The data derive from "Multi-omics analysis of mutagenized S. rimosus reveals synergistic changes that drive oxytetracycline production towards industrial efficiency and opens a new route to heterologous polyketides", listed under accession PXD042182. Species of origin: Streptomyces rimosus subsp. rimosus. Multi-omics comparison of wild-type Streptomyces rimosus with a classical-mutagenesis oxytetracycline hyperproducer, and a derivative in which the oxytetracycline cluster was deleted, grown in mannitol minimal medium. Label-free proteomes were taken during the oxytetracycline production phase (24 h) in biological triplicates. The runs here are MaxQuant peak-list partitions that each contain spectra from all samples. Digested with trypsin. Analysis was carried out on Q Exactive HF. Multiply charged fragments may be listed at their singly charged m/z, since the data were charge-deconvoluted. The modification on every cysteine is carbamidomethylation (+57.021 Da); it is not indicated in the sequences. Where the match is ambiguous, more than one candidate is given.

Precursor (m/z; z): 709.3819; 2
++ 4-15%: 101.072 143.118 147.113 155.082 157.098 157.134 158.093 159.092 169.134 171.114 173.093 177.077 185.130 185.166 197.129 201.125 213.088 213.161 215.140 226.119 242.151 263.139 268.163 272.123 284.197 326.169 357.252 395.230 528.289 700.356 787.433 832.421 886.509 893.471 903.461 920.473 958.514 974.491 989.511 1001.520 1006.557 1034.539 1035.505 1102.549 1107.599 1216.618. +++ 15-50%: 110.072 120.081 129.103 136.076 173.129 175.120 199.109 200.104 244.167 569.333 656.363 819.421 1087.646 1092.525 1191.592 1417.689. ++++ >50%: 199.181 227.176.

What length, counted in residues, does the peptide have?
Length: 13 residues.

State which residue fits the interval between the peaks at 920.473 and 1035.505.
Delta = 115.032; match: aspartate (D) (residue mass 115.027).

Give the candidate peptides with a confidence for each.
LIVGDTYSPDLPK
Confidence: very high, 99%
Runners-up: none found

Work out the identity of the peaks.
147.11 y1 +K | 244.17 y2 +P | 357.25 y3 +L | 569.33 y5 +PD | 656.36 y6 +S | 819.42 y7 +Y | 920.47 y8 +T | 1035.51 y9 +D | 1092.53 y10 +G | 1191.59 y11 +V | 227.18 b2 +LI | 129.10 y1-H2O | 199.18 a2 | 157.10 internal VG | 185.17 internal IV-CO | 213.09 internal PD | 213.16 internal IV | 272.12 internal VGD | 326.17 internal PDL | 136.08 imm Y

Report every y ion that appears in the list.
y1, y2, y3, y5, y6, y7, y8, y9, y10 and y11.

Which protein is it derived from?
META domain protein (SRIMR7_02240, A0ABY3YTG6), residues 187 to 199.

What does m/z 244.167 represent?
For m/z 244.167, the assignment is y2: the last 2 residues (PK), charge 1+.

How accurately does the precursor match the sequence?
Theoretical m/z 709.3823; mass error -0.6 ppm.